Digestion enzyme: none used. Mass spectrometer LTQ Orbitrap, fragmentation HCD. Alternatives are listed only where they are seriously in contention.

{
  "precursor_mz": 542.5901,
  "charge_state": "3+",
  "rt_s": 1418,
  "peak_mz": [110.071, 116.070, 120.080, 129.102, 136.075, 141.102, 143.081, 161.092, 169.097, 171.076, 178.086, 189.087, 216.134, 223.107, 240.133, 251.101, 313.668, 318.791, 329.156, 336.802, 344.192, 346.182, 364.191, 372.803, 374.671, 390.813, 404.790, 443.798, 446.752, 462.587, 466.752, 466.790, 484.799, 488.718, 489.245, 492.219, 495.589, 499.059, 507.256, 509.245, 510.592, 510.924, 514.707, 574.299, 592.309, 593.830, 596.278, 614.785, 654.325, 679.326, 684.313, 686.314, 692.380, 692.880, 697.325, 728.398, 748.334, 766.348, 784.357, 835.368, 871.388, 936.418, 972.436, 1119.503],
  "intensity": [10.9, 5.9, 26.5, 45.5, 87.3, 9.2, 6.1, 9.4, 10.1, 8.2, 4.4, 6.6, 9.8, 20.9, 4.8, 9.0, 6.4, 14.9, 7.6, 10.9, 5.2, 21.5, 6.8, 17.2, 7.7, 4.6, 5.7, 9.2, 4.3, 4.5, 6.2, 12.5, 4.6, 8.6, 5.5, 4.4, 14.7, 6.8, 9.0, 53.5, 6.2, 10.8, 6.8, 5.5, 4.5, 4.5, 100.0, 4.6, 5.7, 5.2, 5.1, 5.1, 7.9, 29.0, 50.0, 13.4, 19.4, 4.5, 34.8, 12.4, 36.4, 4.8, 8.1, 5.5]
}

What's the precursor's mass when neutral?
Neutral mass: 1624.748 Da; formula: (m/z − 1.00728) × 3.

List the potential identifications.
* YSKQFTSSTSYNRG (99%)

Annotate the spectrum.
mz,ion
346.182,y3 +NRG
509.245,y4 +Y
596.278,y5 +S
697.325,y6 +T
784.357,y7 +S
871.388,y8 +S
972.436,y9 +T
1119.503,y10 +F
251.101,b2 +YS
507.256,b4 +KQ
654.325,b5 +F
329.156,y3-NH3
492.219,y4-NH3
766.348,y7-H2O
489.245,b4-H2O
223.107,a2
161.092,internal TS-CO
171.076,internal TS-H2O
189.087,internal TS
216.134,internal SK
344.192,internal SKQ
120.080,F immonium
136.075,Y immonium

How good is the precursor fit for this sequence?
The calculated value is m/z 542.5900, and the resulting error is +0.2 ppm.